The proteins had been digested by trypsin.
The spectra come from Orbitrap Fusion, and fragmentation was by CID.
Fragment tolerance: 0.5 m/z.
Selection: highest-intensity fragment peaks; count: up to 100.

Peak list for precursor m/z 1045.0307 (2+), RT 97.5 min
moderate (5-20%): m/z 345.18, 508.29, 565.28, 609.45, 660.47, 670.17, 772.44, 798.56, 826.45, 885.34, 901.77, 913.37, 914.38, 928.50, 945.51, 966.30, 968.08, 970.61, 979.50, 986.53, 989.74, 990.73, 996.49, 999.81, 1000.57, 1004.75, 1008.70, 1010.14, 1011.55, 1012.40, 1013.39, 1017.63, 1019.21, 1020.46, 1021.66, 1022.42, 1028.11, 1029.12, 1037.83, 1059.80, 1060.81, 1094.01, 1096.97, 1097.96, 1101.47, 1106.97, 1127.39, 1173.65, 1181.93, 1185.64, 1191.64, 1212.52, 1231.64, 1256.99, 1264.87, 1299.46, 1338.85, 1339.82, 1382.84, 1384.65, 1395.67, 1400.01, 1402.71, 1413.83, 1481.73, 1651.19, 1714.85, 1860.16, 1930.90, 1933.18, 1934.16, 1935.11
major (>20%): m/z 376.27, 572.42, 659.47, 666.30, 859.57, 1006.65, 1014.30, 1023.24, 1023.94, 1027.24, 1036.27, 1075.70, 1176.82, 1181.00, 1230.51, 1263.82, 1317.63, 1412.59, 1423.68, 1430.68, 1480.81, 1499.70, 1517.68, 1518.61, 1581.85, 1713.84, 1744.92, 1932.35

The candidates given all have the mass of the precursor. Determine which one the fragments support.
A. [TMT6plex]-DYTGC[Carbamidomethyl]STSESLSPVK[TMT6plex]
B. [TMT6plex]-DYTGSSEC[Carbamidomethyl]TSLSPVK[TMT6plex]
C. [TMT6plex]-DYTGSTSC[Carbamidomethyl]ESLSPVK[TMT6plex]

[TMT6plex]-DYTGC[Carbamidomethyl]STSESLSPVK[TMT6plex], option A. Matched b and y ions per candidate: 25 for A, 18 for B and 19 for C.

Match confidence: 0.99
Annotated peaks: b1 = 345.18, y1 = 376.27, b2 = 508.29, y3 = 572.42, b3 = 609.45, y4 = 659.47, y4 isotope = 660.47, b4 = 666.30, y5 = 772.44, b5 = 826.45, y6 = 859.57, a6 = 885.34, b6 = 913.37, y7-H2O = 970.61, b7-H2O = 996.49, precursor-H2O²⁺ = 1036.27, y8 = 1075.70, b8 = 1101.47, y9 = 1176.82, b9-H2O = 1212.52, b9 = 1230.51, b9 isotope = 1231.64, y10 = 1263.82, y10 isotope = 1264.87, b10 = 1317.63, a11 = 1402.71, b11-H2O = 1412.59, y11 = 1423.68, b11 = 1430.68, y12 = 1480.81, y12 isotope = 1481.73, b12-H2O = 1499.70, b12 = 1517.68, b12 isotope = 1518.61, y13 = 1581.85, b14 = 1713.84, b14 isotope = 1714.85, y14 = 1744.92